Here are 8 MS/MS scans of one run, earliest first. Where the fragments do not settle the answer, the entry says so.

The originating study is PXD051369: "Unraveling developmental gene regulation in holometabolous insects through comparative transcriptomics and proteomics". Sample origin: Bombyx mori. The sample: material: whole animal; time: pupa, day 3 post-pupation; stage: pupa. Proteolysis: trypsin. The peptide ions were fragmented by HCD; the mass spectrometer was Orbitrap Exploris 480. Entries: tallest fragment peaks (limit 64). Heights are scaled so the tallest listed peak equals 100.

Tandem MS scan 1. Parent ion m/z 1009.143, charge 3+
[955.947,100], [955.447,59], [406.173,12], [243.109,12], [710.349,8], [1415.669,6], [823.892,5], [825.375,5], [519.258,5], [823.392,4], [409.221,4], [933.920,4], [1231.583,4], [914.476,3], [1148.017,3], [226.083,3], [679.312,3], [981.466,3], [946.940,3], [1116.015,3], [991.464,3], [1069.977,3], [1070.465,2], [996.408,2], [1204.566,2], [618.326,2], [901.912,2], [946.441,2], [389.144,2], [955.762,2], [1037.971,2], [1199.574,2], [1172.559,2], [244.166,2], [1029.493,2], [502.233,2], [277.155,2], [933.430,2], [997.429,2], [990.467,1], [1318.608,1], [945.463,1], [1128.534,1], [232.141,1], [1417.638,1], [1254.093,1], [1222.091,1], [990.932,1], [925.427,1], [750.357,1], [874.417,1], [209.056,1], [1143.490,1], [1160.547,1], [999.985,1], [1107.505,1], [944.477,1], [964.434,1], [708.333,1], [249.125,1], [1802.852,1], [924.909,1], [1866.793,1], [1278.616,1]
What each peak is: 409.221 -> y3+ +SFR | 710.349 -> y6+ +SVD | 825.375 -> y7+ +N(deam) | 981.466 -> y9+ +GV | 1128.534 -> y10+ +F | 1199.574 -> y11+ +A | 990.932 -> y18++ | 1069.977 -> y20++ +GT | 1148.017 -> y22++ +GV | 1254.093 -> y24++ +VL | 243.109 -> b2+ +NQ | 406.173 -> b3+ +Y | 519.258 -> b4+ +L | 618.326 -> b5+ +V | 964.434 -> y9-NH3+ | 924.909 -> y17-H2O++ | 1037.971 -> y20-CH4SO++ | 1116.015 -> y22-CH4SO++ | 1222.091 -> y24-CH4SO++ | 226.083 -> b2-NH3+ | 389.144 -> b3-NH3+ | 502.233 -> b4-NH3+ | 1417.638 -> b27-NH3++
Proposed sequence: NQYLVLGVGTNPNGDHM(ox)AFGVN(deam)SVDSFR 0.90

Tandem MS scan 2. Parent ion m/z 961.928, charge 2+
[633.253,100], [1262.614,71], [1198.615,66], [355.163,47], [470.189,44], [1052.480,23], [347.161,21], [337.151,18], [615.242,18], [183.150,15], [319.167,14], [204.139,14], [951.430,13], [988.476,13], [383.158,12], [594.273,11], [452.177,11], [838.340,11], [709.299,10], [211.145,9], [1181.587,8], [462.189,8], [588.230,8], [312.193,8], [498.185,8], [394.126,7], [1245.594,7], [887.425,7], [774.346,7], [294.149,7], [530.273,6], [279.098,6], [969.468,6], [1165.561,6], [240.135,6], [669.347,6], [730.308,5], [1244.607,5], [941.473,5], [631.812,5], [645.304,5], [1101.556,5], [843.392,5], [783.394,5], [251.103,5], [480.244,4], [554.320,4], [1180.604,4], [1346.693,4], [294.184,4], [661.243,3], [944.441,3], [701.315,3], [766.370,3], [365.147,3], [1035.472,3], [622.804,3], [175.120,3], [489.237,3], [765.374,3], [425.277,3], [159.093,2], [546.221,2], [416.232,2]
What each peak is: 294.149 -> y2+ +M(ox)K | 594.273 -> y4+ +NW | 709.299 -> y5+ +D | 838.340 -> y6+ +E | 951.430 -> y7+ +L | 1052.480 -> y8+ +T | 1165.561 -> y9+ +L | 1262.614 -> y10+ +P | 631.812 -> y10++ | 765.374 -> y13++ +N(-nh3)GI | 279.098 -> b2+ +YD | 394.126 -> b3+ +D | 661.243 -> b6+ +N(-nh3)GI | 416.232 -> y3-CH4SO+ | 530.273 -> y4-CH4SO+ | 645.304 -> y5-CH4SO+ | 774.346 -> y6-CH4SO+ | 887.425 -> y7-CH4SO+ | 988.476 -> y8-CH4SO+ | 1101.556 -> y9-CH4SO+ | 1198.615 -> y10-CH4SO+ | 1244.607 -> y10-H2O+ | 1245.594 -> y10-NH3+ | 622.804 -> y10-H2O++ | 251.103 -> a2+ | 633.253 -> a6+ | 294.184 -> PLT-H2O internal | 312.193 -> PLT internal | 383.158 -> DN(-nh3)GI internal | 425.277 -> IPLT internal | 554.320 -> PLTLE internal | 669.347 -> PLTLED internal | 159.093 -> immonium W
Proposed sequence: YDDN(-nh3)GIPLTLEDNWM(ox)K 0.70 or something unlisted 0.30

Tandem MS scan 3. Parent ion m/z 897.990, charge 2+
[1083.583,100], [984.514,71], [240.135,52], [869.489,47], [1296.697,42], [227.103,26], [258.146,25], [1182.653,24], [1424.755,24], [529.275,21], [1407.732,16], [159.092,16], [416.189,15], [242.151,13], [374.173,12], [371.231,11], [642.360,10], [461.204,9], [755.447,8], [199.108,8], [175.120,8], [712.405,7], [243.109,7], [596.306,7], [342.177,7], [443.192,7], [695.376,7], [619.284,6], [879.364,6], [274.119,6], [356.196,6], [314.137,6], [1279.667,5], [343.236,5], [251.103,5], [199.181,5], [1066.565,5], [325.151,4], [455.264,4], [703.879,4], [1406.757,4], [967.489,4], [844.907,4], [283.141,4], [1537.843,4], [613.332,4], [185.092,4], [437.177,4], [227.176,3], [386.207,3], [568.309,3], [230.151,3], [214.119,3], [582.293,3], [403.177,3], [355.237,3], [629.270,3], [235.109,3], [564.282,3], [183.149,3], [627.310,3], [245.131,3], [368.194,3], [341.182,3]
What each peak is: 175.120 -> y1+ +R | 984.514 -> y9+ | 1083.583 -> y10+ +V | 1182.653 -> y11+ +V | 1296.697 -> y12+ +N | 1424.755 -> y13+ +Q | 1537.843 -> y14+ +I | 869.489 -> y16++ +SI | 258.146 -> b3+ +GSI | 371.231 -> b4+ +I | 613.332 -> b6+ +QN | 712.405 -> b7+ +V | 416.189 -> y4-H2O+ | 529.275 -> y5-H2O+ | 642.360 -> y6-H2O+ | 755.447 -> y7-H2O+ | 967.489 -> y9-NH3+ | 1066.565 -> y10-NH3+ | 1279.667 -> y12-NH3+ | 1406.757 -> y13-H2O+ | 1407.732 -> y13-NH3+ | 703.879 -> y13-H2O++ | 240.135 -> b3-H2O+ | 596.306 -> b6-NH3+ | 695.376 -> b7-NH3+ | 230.151 -> a3+ | 343.236 -> a4+ | 199.181 -> II-CO internal | 214.119 -> NV internal | 227.176 -> II internal | 242.151 -> IQ internal | 243.109 -> QN internal | 325.151 -> N(-nh3)NL internal | 342.177 -> QNV internal | 355.237 -> IIQ internal | 356.196 -> IQN internal | 455.264 -> IQNV internal
Proposed sequence: GSIIQNVVN(-nh3)NLIIDGSR 0.35 or GSIIQNVVNN(-nh3)LIIDGSR 0.35 or something unlisted 0.30

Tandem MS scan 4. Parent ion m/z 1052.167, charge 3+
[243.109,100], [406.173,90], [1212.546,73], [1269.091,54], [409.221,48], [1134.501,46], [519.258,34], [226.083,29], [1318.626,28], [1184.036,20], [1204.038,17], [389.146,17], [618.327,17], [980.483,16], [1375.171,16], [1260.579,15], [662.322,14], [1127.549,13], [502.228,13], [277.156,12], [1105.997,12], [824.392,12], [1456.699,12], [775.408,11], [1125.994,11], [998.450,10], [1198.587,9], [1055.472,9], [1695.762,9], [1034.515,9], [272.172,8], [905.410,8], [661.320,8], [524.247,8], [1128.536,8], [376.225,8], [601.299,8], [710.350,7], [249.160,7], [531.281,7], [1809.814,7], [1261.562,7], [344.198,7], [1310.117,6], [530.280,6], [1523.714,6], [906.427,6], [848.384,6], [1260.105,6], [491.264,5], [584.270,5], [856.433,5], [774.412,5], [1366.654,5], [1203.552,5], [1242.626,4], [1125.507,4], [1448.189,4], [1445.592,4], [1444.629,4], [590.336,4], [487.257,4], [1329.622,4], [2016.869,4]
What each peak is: 409.221 -> y3+ +SFR | 524.247 -> y4+ +D | 710.350 -> y6+ +SV | 824.392 -> y7+ +N | 980.483 -> y9+ +GV | 1127.549 -> y10+ +F | 1198.587 -> y11+ +A | 1329.622 -> y12+ +M | 1523.714 -> y13+ +H(cam) | 1695.762 -> y15+ +GD | 848.384 -> y15++ | 1809.814 -> y16+ +N | 905.410 -> y16++ | 998.450 -> y17++ +W | 1055.472 -> y18++ +N | 1105.997 -> y19++ +T | 1134.501 -> y20++ +G | 1184.036 -> y21++ +V | 1212.546 -> y22++ +G | 1269.091 -> y23++ +L | 1318.626 -> y24++ +V | 1375.171 -> y25++ +L | 1456.699 -> y26++ +Y | 243.109 -> b2+ +NQ | 406.173 -> b3+ +Y | 519.258 -> b4+ +L | 618.327 -> b5+ +V | 906.427 -> y8-NH3+ | 1125.507 -> y20-H2O++ | 1125.994 -> y20-NH3++ | 1203.552 -> y22-H2O++ | 1204.038 -> y22-NH3++ | 1260.579 -> y23-NH3++ | 1310.117 -> y24-NH3++ | 1366.654 -> y25-NH3++ | 1448.189 -> y26-NH3++ | 226.083 -> b2-NH3+ | 389.146 -> b3-NH3+ | 502.228 -> b4-NH3+ | 601.299 -> b5-NH3+ | 491.264 -> a4+ | 590.336 -> a5+ | 249.160 -> YL-CO internal | 277.156 -> YL internal | 376.225 -> YLV internal
Proposed sequence: NQYLVLGVGTNWNGDH(cam)MAFGVNSVDSFR 0.75 or NQYLVLGVGTNWNGDHM(cam)AFGVNSVDSFR 0.15

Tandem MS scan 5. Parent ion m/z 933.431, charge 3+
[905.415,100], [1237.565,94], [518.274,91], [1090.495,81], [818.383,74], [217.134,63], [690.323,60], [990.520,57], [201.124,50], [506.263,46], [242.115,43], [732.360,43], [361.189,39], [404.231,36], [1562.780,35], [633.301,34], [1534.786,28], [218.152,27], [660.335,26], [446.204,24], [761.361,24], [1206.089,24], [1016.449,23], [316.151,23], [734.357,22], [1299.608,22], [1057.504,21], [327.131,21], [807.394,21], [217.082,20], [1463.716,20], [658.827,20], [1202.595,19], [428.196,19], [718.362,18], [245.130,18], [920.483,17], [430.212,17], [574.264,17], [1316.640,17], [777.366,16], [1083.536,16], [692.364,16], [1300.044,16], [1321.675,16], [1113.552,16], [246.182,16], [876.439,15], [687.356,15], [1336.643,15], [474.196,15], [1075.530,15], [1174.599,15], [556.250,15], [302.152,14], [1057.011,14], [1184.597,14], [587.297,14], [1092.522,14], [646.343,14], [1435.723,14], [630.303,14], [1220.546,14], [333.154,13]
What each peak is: 246.182 -> y2+ +VK | 692.364 -> y6+ | 807.394 -> y7+ +D | 920.483 -> y8+ +L | 1083.536 -> y9+ +Y | 1184.597 -> y10+ +T | 201.124 -> b2+ +TV | 316.151 -> b3+ +D
Proposed sequence: TVDTSEM(ox)VMMKDDLTYLDSDMLVK as its M+2 isotope 0.35 or TVDTSEMVM(ox)MKDDLTYLDSDMLVK as its M+2 isotope 0.30 or TVDTSEMVMM(ox)KDDLTYLDSDMLVK as its M+2 isotope 0.25

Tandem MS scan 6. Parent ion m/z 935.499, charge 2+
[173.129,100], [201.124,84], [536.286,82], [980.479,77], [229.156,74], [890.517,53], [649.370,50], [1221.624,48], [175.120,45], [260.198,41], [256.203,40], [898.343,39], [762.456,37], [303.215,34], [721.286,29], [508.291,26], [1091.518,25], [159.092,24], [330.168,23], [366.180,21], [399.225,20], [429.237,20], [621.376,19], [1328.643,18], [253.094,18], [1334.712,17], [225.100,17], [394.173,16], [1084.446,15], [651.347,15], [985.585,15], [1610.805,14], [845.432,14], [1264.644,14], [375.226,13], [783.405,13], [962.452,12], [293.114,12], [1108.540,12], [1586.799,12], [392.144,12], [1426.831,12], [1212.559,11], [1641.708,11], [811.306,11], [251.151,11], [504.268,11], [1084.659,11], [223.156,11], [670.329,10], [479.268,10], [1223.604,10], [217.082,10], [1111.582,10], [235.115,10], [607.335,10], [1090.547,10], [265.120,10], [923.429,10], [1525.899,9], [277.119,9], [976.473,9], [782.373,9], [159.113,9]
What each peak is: 260.198 -> y2+ +IK | 375.226 -> y3+ +D | 504.268 -> y4+ +E | 782.373 -> y6+ +MF | 980.479 -> y8+ +PT | 1108.540 -> y9+ +Q | 1221.624 -> y10+ +L | 1334.712 -> y11+ +I | 1586.799 -> y13+ +DH | 399.225 -> b3+ +(cam)-LLD | 536.286 -> b4+ +H | 649.370 -> b5+ +I | 762.456 -> b6+ +L | 890.517 -> b7+ +Q | 1610.805 -> b13+ | 1091.518 -> y9-NH3+ | 256.203 -> a2+ | 508.291 -> a4+ | 621.376 -> a5+ | 366.180 -> LDH internal | 392.144 -> FED internal | 721.286 -> PTMFED internal
Proposed sequence: (cam)-LLDHILQPTMFEDIK 0.70 or something unlisted 0.30

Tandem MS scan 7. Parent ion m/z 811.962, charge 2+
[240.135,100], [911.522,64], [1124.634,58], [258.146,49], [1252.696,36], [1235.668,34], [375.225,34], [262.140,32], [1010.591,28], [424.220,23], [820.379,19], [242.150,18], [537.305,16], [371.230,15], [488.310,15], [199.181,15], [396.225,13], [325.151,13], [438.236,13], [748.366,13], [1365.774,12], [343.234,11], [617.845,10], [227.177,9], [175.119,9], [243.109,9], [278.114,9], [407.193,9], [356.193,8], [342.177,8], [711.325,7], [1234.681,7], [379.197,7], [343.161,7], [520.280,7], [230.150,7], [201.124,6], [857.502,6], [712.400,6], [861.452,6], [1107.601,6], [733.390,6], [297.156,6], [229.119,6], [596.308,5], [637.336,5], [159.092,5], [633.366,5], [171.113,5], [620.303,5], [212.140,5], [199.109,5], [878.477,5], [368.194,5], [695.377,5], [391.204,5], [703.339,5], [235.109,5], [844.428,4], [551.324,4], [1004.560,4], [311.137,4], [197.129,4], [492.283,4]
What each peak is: 262.140 -> y2+ +DK | 375.225 -> y3+ +I | 488.310 -> y4+ +I | 911.522 -> y8+ | 1010.591 -> y9+ +V | 1124.634 -> y10+ +N | 1252.696 -> y11+ +Q | 1365.774 -> y12+ +I | 258.146 -> b3+ +GSI | 371.230 -> b4+ +I | 712.400 -> b7+ +QNV | 1107.601 -> y10-NH3+ | 1234.681 -> y11-H2O+ | 1235.668 -> y11-NH3+ | 617.845 -> y11-H2O++ | 240.135 -> b3-H2O+ | 596.308 -> b6-NH3+ | 695.377 -> b7-NH3+ | 230.150 -> a3+ | 343.234 -> a4+ | 199.181 -> II-CO internal | 201.124 -> SI internal | 227.177 -> II internal | 229.119 -> ID internal | 242.150 -> IQ internal | 243.109 -> QN internal | 311.137 -> VNN(-nh3) internal | 325.151 -> NN(-nh3)L internal | 342.177 -> QNV internal | 356.193 -> IQN internal | 424.220 -> VNN(-nh3)L internal | 438.236 -> NN(-nh3)LI internal
Proposed sequence: GSIIQNVVNN(-nh3)LIIDK 0.35 or GSIIQNVVN(-nh3)NLIIDK 0.35 or something unlisted 0.30

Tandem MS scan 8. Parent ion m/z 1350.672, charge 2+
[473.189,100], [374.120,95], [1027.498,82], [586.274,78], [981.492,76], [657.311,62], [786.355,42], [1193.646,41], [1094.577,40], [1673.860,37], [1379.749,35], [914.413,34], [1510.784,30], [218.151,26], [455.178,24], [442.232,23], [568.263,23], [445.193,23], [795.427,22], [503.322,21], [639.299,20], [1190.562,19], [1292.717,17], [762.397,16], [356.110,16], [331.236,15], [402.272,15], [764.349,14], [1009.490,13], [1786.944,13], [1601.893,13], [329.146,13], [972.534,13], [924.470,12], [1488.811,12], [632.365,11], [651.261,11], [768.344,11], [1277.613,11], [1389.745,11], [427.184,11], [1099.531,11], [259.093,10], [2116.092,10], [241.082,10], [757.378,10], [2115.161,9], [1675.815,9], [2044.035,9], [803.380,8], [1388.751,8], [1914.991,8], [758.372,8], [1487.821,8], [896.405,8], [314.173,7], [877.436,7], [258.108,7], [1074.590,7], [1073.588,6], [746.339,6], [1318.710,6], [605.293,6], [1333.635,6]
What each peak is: 218.151 -> y2+ +AK | 331.236 -> y3+ +I | 402.272 -> y4+ +A | 503.322 -> y5+ +T | 632.365 -> y6+ +E | 795.427 -> y7+ +Y | 924.470 -> y8+ +E | 981.492 -> y9+ +G | 1094.577 -> y10+ +I | 1193.646 -> y11+ +V | 1292.717 -> y12+ +V | 1379.749 -> y13+ +S | 1510.784 -> y14+ +M | 1673.860 -> y15+ +Y | 1786.944 -> y16+ +L | 1914.991 -> y17+ +Q | 2044.035 -> y18+ +E | 259.093 -> b2+ +(ac)-TD | 374.120 -> b3+ +D | 473.189 -> b4+ +V | 586.274 -> b5+ +L | 657.311 -> b6+ +A | 786.355 -> b7+ +E | 914.413 -> b8+ +Q | 1027.498 -> b9+ +L | 1190.562 -> b10+ +Y | 241.082 -> b2-H2O+ | 356.110 -> b3-H2O+ | 455.178 -> b4-H2O+ | 568.263 -> b5-H2O+ | 639.299 -> b6-H2O+ | 768.344 -> b7-H2O+ | 896.405 -> b8-H2O+ | 1009.490 -> b9-H2O+ | 445.193 -> a4+ | 258.108 -> EQ internal | 314.173 -> LAE internal | 329.146 -> AEQ internal | 442.232 -> LAEQ internal
Proposed sequence: (ac)-TDDVLAEQLYMSVVIGEYETAIAK 0.90